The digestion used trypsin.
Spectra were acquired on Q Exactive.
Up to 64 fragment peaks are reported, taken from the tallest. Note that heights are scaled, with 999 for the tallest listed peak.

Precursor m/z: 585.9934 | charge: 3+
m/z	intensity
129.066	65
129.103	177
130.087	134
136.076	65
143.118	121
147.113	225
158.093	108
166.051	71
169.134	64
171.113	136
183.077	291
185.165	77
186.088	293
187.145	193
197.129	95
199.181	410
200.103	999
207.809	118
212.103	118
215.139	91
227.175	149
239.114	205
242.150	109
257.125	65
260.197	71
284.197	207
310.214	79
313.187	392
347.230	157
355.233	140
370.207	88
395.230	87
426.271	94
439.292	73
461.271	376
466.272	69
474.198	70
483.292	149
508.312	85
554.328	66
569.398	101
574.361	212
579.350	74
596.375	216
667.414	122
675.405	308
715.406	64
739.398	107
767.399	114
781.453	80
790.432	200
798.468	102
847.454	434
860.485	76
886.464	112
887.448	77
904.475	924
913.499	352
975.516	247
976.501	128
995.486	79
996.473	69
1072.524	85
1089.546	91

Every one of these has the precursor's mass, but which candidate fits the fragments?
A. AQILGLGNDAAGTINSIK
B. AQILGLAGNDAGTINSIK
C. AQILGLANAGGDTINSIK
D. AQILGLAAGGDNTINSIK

C, which is AQILGLANAGGDTINSIK. Matching b and y ions: 11 for A, 13 for B, 18 for C and 15 for D.

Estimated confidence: confident, 99%
Identified fragments:
129.066: int(AG)
129.103: y1-H2O
130.087: y1-NH3
143.118: int(LG-CO)
147.113: y1
158.093: int(AN-CO)
171.113: int(LG)
183.077: b2-NH3
186.088: int(AN)
187.145: int(TI-CO)
197.129: int(TI-H2O)
199.181: int(IL-CO)
200.103: b2
215.139: int(TI)
227.175: int(IL)
242.150: int(QI)
257.125: int(ANA)
260.197: y2
284.197: int(ILG)
313.187: b3
347.230: y3
355.233: int(QIL)
370.207: int(LANA)
426.271: b4
461.271: y4
466.272: b5-NH3
483.292: b5
574.361: y5
579.350: b6-NH3
596.375: b6
667.414: b7
675.405: y6
781.453: b8
790.432: y7
847.454: y8
886.464: y9-H2O
887.448: y9-NH3
904.475: y9
975.516: y10
1072.524: y11-NH3
1089.546: y11